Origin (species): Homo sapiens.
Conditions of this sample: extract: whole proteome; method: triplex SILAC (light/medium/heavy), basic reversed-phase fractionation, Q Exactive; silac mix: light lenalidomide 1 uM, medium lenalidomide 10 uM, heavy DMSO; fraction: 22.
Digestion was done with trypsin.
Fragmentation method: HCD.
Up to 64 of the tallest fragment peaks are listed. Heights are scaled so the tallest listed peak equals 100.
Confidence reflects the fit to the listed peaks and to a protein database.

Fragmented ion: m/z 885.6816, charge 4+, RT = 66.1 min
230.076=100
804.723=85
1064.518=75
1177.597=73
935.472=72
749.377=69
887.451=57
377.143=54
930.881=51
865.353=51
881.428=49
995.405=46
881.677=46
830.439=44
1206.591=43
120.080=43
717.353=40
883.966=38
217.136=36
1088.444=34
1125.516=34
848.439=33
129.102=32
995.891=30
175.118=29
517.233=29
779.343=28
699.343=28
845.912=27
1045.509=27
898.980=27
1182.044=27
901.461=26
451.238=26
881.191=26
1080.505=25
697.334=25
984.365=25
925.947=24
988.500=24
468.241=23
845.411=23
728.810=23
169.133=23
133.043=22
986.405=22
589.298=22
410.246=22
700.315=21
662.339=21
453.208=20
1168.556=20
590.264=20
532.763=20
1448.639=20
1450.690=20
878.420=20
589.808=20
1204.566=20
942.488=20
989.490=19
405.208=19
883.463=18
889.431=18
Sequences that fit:
  RASSDLSIASSEEDKLSQNAC[+57.0215]ILESVSEKTER, near certain, 99%
Modified residues: carbamidomethylation on C21
Chemical formula: C143H243N43O59S
Precursor error: -2.4 ppm
Backbone bonds with an ion: 18 of 31
Protein match: STE20-like serine/threonine-protein kinase (SLK, Q9H2G2)
Location: 338-369
Organism: Homo sapiens
Residues the ladder does not order: R1-D5, L6-S7, S11-E12, E13-D14, K15-L16, S17-A20, E28-K29, T30-E31
Ions assigned: y1 (175.118) | y3 (405.208) | y5 (662.339) | y6 (749.377) | y7 (848.439) | y8 (935.472) | y8^2+ (468.241) | y9 (1064.518) | y9^2+ (532.763) | y10 (1177.597) | y10^2+ (589.298) | y12 (1450.690) | y16^2+ (925.947) | y20^2+ (1168.556) | b5 (517.233) | b7 (717.353) | b8 (830.439) | b9 (901.461) | b9^2+ (451.238) | b10 (988.500) | b12 (1204.566) | b14 (1448.639) | b16^2+ (845.411) | b20^2+ (1045.509) | b20^3+ (697.334) | b21^2+ (1125.516) | b22^2+ (1182.044) | b7-18 (699.343) | b7-17 (700.315) | b9-18 (883.463) | p-18^4+ (881.191) | p-17^4+ (881.428) | C(cam) immonium (133.043) | b16^2+ isotope (845.912) | p-17^4+ isotope (881.677)